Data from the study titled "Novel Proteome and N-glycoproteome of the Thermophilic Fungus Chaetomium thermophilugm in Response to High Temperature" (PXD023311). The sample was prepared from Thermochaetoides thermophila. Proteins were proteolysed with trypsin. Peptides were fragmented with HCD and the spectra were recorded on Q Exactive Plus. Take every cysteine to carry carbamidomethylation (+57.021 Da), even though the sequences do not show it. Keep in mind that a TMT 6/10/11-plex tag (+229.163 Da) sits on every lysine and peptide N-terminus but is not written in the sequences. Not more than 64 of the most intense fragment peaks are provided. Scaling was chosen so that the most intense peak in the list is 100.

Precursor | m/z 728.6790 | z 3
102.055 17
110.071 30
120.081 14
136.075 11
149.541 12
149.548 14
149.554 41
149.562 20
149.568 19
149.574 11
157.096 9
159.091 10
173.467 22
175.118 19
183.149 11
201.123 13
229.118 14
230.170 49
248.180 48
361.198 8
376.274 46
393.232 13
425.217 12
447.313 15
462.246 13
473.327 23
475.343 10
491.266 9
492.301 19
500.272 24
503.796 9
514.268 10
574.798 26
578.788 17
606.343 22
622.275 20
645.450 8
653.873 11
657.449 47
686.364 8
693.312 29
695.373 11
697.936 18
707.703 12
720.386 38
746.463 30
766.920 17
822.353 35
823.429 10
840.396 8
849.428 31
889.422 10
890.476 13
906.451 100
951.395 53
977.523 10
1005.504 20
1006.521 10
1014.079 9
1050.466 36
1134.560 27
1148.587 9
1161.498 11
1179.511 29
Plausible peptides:
- YVNNEGVEVEEACTWR [0.99]
Molecular formula: C91[13C]4H143N24[15N]O32S; Error: -0.2 ppm; Intensity explained: 48%; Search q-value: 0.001; Protein: Uncharacterized protein (CTHT_0009310, G0S0A3); Location: 327-342; Organism: Chaetomium thermophilum; Neutral mass: 2183.015 Da; Peptide ends: one end was not made by the enzyme; Residues whose order the peaks leave open: none
Fragment matches:
* 175.118 = y1 +R
* 361.198 = y2 +W
* 462.246 = y3 +T
* 622.275 = y4 +C
* 693.312 = y5 +A
* 822.353 = y6 +E
* 951.395 = y7 +E
* 1050.466 = y8 +V
* 1179.511 = y9 +E
* 393.232 = b1 +Y
* 492.301 = b2 +V
* 606.343 = b3 +N
* 720.386 = b4 +N
* 849.428 = b5 +E
* 906.451 = b6 +G
* 1134.560 = b8 +VE
* 1161.498 = y9-H2O
* 889.422 = b6-NH3
* 157.096 = internal GV
* 201.123 = internal VE-CO
* 229.118 = internal VE
* 102.055 = immonium E
* 136.075 = immonium Y
* 159.091 = immonium W
* 230.170 = cleaved tag